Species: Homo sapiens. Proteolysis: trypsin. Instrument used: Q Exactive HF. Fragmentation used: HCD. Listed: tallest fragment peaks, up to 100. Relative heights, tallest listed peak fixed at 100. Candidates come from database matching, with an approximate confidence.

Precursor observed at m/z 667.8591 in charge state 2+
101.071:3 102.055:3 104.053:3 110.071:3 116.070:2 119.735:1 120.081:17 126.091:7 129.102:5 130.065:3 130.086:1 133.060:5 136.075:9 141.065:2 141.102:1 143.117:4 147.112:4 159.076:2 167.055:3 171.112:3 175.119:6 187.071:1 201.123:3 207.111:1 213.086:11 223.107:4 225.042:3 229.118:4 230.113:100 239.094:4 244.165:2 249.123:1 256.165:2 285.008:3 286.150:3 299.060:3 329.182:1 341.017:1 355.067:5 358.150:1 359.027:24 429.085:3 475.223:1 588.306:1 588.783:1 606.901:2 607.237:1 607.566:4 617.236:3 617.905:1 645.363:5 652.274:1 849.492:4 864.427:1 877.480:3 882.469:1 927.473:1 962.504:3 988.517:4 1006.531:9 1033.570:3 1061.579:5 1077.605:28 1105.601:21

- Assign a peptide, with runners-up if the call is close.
  * LDFLRPYTVPN	confident

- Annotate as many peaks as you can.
  133.060 y1+ | 230.113 y2+ | 329.182 y3+ | 229.118 b2+ | 645.363 b5+ | 1006.531 b8+ | 1105.601 b9+ | 213.086 y2-NH3+ | 988.517 b8-H2O+ | 201.123 a2+ | 1077.605 a9+ | 120.081 imm. F | 136.075 imm. Y